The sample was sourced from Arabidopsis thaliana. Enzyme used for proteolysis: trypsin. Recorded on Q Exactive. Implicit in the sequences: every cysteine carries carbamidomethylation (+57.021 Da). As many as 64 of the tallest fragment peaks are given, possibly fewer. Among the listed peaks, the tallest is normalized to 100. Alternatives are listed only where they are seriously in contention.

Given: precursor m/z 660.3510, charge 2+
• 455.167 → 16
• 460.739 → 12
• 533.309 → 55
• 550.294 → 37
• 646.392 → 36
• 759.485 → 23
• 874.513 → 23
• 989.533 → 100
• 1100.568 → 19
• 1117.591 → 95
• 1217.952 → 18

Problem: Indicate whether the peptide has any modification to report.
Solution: No modifications to list.

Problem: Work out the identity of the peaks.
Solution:
m/z 533.31: y4
m/z 550.29: y9-H2O^2+
m/z 646.39: y5
m/z 759.49: y6
m/z 874.51: y7
m/z 989.53: y8
m/z 1100.57: y9-NH3
m/z 1117.59: y9

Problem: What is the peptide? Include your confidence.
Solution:
* TTQDDLLTWVK (99%)

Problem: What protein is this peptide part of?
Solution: Probable lactoylglutathione lyase, chloroplastic (At1g67280, Q8W593), residues 73 to 83; it is shared, with other genes numbering 2.

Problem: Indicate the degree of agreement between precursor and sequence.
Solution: Calculation gives m/z 660.3457, hence an error of +8.0 ppm.